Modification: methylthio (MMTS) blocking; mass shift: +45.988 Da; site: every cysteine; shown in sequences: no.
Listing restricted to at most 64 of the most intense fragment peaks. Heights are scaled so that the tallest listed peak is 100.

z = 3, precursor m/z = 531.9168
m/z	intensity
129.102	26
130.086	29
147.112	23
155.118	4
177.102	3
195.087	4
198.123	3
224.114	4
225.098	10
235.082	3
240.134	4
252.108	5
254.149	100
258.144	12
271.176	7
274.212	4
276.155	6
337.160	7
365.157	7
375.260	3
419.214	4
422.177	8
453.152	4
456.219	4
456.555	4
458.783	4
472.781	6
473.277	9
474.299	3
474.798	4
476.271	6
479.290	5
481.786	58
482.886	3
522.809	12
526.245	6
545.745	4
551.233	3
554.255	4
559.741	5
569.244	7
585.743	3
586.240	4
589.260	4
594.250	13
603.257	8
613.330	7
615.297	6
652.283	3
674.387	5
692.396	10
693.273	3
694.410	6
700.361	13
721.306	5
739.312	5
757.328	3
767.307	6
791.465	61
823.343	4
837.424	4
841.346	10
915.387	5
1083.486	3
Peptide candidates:
1. [Acetyl]-ANHGFTSHSHSLEK (confident)
Monoisotopic mass: 1592.7332 Da
Cleavages seen: 11 of 13
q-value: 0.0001
Residues the ladder does not order: A1-N2, T6-S7
Ions assigned: 129.102 is y1-H2O; 130.086 is y1-NH3; 147.112 is y1; 258.144 is y2-H2O; 276.155 is y2; 337.160 is a3; 365.157 is b3; 419.214 is y7++; 422.177 is b4; 456.219 is y12+++; 456.555 is y12+++ isotope; 476.271 is y4; 526.245 is precursor-NH3+++; 551.233 is b5-H2O; 559.741 is b10++; 569.244 is b5; 594.250 is b11-H2O++; 603.257 is b11++; 613.330 is y5; 615.297 is y11++; 652.283 is b6-H2O; 700.361 is y6; 739.312 is b7-H2O; 757.328 is b7; 837.424 is y7

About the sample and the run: The specimen is from Marchantia polymorpha. Cleavage enzyme: trypsin. Mass spectrometer Orbitrap Exploris 480, fragmentation HCD.